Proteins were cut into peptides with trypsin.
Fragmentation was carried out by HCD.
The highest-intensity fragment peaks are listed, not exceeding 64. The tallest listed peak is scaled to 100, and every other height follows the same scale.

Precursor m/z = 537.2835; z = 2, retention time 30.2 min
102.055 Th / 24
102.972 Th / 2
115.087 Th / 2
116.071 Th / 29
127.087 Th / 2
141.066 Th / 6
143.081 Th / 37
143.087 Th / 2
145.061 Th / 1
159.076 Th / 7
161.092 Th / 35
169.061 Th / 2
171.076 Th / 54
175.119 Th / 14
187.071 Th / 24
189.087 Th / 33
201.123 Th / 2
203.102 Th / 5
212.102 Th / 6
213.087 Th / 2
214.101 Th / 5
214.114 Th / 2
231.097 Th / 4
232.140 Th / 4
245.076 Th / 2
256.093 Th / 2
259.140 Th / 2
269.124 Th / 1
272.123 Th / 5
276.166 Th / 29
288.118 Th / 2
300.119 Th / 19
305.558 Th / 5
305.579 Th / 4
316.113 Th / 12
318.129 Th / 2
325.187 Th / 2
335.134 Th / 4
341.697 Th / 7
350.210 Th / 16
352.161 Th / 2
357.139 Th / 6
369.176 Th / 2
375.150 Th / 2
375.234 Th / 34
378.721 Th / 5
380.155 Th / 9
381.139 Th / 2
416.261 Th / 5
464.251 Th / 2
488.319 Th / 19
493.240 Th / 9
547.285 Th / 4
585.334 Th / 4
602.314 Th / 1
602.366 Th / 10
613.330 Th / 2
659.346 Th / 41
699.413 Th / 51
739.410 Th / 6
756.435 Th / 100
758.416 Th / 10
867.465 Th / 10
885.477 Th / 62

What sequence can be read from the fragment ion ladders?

In neutral form, the 2+ precursor at m/z 537.2835 has a mass of 1072.552 Da.

For the y series, read from the C-terminus and start from water plus a proton (19.018):
y1 175.119: +156.101 = R
y2 276.166: +101.047 = T
y3 375.234: +99.068 = V
y4 488.319: +113.085 = L/I
y5 602.366: +114.047 = N
y6 699.413: +97.047 = P
y7 756.435: +57.022 = G
y8 885.477: +129.042 = E
From the last y ion to the whole peptide (MH+): 188.08 = a gap that may be S + T (this step gives no order)

For the b series, read from the N-terminus and start from a proton (1.007):
b2 189.087: +188.080 = a gap that may be G + M, or S + T (this step gives no order)
b3 318.129: +129.042 = E
b4 375.150: +57.021 = G

What the steps support is {188.080}EGPNLVTR; they leave the rest open. L is written for L/I.

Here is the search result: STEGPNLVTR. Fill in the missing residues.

Gap 188.080 -> ST (188.080)
Whole peptide: calculated 1072.551 Da, measured 1072.552.

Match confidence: 99%
Explained peaks: 756.44: y7 | 885.48: y8 | 171.08: b2-H2O | 699.41: y6 | 161.09: a2 | 375.23: y3 | 189.09: b2 | 276.17: y2 | 187.07: internal-EG | 102.06: Imm-E | 300.12: b3-H2O | 488.32: y4 | 350.21: y6 2+ | 175.12: y1 | 867.47: y8-H2O | 602.37: y5 | 159.08: internal-EG-CO | 341.70: y6-NH3 2+ | 357.14: b4-H2O | 739.41: y7-NH3 | 212.10: internal-PN | 378.72: y7 2+ | 203.10: internal-TE-CO | 231.10: internal-TE | 585.33: y5-NH3 | 288.12: internal-TEG | 213.09: internal-TE-H2O | 259.14: y2-NH3 | 325.19: internal-PNL | 169.06: internal-EG-H2O | 318.13: b3 | 201.12: internal-VT | 375.15: b4 | 269.12: internal-GPN